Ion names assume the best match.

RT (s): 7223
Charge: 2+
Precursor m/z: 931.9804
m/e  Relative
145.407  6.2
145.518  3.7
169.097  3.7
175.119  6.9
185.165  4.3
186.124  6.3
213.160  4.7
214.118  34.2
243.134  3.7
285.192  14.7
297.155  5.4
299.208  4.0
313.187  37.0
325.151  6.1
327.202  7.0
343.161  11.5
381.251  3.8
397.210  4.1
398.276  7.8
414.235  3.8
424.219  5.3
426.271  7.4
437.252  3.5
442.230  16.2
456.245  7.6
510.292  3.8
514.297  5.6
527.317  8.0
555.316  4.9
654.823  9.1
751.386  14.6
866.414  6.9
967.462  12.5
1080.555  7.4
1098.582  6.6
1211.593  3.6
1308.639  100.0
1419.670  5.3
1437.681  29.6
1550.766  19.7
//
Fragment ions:
y_1 +R	175.12
y_3 +YV	437.25
y_5 +QW	751.39
y_6 +D	866.41
y_7 +T	967.46
y_8 +L	1080.56
y_9 +M	1211.59
y_10 +P	1308.64
y_10²⁺	654.82
y_11 +E	1437.68
y_12 +I	1550.77
b_3 +GGV	214.12
b_4 +V	313.19
b_5 +I	426.27
b_6 +E	555.32
y_11-H2O	1419.67
a_3	186.12
a_4	285.19
a_5	398.28
a_6	527.32
int VI-CO	185.17
int VI	213.16
int IE	243.13
Likeliest peptide: GGVVIEPMLTDQWYVR
Assignment confidence: 0.99
PTMs: none
Theoretical neutral mass: 1861.9397 Da
Precursor mass error: +3.5 ppm
Explained intensity: 77%
Bonds covered: 11 of 15
Protein: Valine--tRNA ligase (valS, Q8XCB3)
Protein positions: 370-385
Order not fixed by the main ion series: G1-V3, Q12-W13, Y14-V15

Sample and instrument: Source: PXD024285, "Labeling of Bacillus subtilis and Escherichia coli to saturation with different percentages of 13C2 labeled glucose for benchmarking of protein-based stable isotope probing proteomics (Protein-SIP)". Organisms in this study: Escherichia coli and Bacillus subtilis subsp. subtilis 6051-HGW. Benchmark for protein-based stable isotope probing: Escherichia coli and Bacillus subtilis pure cultures were grown to saturation labeling with glucose in which 0 to 10% was replaced by single-carbon labeled 13C2 glucose (eight levels, triplicate cultures). Proteomes were measured to test algorithms estimating 13C content of peptides. The sample: strain: K12; material: cells; medium: M9 minimal medium with glucose; treatment: glucose-2-13C labeling; dose: 0% 13C2 glucose (natural abundance). enzyme=trypsin. Spectra were acquired by HCD fragmentation; the instrument was Q Exactive Plus.